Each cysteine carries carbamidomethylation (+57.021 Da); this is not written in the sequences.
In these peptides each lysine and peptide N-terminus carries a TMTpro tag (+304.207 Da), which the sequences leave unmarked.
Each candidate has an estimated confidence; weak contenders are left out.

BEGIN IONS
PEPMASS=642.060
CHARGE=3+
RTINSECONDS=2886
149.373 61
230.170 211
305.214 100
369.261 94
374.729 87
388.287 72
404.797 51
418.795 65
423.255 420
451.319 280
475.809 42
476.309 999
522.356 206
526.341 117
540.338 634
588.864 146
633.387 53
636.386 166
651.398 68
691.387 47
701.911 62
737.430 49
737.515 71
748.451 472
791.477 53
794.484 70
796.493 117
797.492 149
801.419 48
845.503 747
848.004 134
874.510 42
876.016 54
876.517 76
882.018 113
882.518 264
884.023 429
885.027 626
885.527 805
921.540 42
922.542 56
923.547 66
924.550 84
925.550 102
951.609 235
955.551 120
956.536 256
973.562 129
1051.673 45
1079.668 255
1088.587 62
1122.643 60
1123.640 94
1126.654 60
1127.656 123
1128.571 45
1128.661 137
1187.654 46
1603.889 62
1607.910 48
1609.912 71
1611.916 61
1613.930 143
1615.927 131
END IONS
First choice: KVDQPPEAK
Estimated confidence: 99%
Formula: C68[13C]21H149N15[15N]6O24 | Bonds covered: 8 of 8 | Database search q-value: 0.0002 | From protein: Heat shock protein 105 kDa (HSPH1, Q92598) | Position in protein: 577-585 | Species: Homo sapiens | Residues the ladder does not order: none
Fragment matches: 305.21 is whole tag; 369.26 is b1++; 374.73 is y4++; 418.80 is b2++; 423.26 is y5++; 451.32 is y1; 476.31 is b3++; 522.36 is y2; 540.34 is b4++; 588.86 is b5++; 633.39 is y3-H2O; 636.39 is p-NH3+++; 651.40 is y3; 701.91 is b7++; 737.43 is b8++; 737.52 is b1; 748.45 is y4; 845.50 is y5; 951.61 is b3; 955.55 is y6-H2O; 956.54 is y6-NH3; 973.56 is y6; 1051.67 is a4; 1079.67 is b4; 1088.59 is y7; 1187.65 is y8

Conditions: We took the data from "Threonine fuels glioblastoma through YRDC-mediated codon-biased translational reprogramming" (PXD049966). Taxon: Homo sapiens. Sample details: strain: GSC456; material: glioblastoma stem cells; health: glioblastoma; fraction: 04. For digestion, trypsin was used. The measurements used Orbitrap Fusion Lumos as the mass spectrometer and HCD for fragmentation.